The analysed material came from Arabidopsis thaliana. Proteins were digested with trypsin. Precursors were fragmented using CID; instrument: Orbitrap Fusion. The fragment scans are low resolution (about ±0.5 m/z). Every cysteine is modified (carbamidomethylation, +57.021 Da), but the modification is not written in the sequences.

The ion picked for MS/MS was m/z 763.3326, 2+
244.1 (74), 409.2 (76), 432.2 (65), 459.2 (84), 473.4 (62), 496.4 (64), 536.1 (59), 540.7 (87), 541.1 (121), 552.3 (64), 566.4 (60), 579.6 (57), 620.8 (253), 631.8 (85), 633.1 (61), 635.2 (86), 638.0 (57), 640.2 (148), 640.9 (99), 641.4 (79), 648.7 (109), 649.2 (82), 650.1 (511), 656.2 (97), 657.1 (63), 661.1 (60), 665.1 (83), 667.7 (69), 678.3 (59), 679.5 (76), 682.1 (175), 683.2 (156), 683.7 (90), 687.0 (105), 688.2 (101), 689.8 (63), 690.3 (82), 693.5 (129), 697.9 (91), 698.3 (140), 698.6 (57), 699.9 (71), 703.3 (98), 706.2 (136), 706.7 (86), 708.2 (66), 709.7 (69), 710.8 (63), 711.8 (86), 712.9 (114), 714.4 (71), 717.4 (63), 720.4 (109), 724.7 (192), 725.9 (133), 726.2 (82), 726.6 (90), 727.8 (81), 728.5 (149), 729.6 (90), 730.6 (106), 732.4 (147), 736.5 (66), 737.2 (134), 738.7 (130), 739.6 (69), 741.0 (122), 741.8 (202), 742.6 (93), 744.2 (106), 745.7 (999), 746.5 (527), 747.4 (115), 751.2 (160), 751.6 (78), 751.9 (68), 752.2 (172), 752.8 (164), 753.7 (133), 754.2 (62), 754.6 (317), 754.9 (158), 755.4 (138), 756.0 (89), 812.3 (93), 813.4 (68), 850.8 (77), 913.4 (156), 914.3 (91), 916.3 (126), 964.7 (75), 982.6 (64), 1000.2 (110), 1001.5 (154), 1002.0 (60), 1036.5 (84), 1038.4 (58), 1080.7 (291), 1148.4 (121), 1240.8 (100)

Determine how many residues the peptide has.
Residue count: 15.

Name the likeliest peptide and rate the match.
#1 MYNSNGGGGTPMSPR - 0.95

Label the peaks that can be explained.
y7 = 745.7, y7 iso1 = 746.5, b6-NH3 = 650.1, p-H2O 2+ = 754.6, b7-H2O = 706.2, y10 = 916.3, y6 = 688.2, y14 2+ = 697.9, b11 = 1036.5, b6-H2O = 649.2, b3 = 409.2, b4 = 496.4, y4-NH3 = 473.4

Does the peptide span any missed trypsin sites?
None were missed.